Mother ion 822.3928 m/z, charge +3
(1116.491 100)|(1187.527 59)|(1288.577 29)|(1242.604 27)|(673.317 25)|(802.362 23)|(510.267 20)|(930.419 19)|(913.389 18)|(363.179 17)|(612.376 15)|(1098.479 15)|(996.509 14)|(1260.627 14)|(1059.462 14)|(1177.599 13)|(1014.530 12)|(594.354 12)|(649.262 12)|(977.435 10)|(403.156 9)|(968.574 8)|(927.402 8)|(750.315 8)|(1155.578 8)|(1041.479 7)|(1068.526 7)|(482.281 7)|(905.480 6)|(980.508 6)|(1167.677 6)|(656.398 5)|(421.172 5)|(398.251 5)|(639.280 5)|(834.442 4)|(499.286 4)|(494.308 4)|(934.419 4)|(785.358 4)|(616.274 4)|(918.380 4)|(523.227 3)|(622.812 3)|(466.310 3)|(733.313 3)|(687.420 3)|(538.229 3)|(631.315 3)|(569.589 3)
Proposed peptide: IGILNTPSW(+31.99)YTAGEQEYFTDK - 40%
Precursor neutral mass: 2464.157 Da
Peak annotations:
* 421.172 = internal-QEY
* 612.376 = b6+
* 673.317 = y5+
* 802.362 = y6+
* 913.389 = y7-NH3+
* 927.402 = y15++
* 930.419 = y7+
* 996.509 = b9-H2O+
* 1014.530 = b9+
* 1059.462 = y8+
* 1098.479 = y9-H2O+
* 1116.491 = y9+
* 1177.599 = b10+
* 1187.527 = y10+
* 1260.627 = b11-H2O+
* 1288.577 = y11+

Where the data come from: Species sampled: Arabidopsis thaliana. Experimental condition: strain: Col-0; time: 2.5 weeks growth; medium: soil, 16 hour photoperiod. The proteins were cleaved with trypsin. Instrument: Q Exactive.